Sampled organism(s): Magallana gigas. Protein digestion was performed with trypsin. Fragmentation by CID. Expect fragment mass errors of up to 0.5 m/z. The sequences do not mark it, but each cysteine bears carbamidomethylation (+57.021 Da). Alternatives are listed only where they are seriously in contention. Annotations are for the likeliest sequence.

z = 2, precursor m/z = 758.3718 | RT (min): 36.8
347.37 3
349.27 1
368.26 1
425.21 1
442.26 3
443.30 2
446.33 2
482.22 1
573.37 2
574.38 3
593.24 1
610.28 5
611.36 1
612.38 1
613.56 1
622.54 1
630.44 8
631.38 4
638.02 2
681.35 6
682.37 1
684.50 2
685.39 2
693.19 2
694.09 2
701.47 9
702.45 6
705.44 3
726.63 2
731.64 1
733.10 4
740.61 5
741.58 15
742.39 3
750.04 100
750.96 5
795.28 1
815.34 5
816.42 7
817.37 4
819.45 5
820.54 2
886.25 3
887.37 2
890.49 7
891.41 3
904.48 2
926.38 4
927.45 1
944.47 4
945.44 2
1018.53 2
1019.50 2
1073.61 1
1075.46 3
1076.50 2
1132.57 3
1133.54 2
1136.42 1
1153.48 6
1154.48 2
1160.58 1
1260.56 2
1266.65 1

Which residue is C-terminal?
R, that is, arginine.

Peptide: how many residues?
A total of 14 residues.

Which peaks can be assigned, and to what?
630.44  y(6)
701.47  y(7) +A
816.42  y(8) +D
944.47  y(9) +K
638.02  y(12)++ +NSE
815.34  b(7)
886.25  b(8) +A
631.38  y(6) iso1
817.37  y(8) iso1
887.37  b(8) iso1
945.44  y(9) iso1

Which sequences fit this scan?
  (+42.01)-AQNSEKDAPALSSR, 99%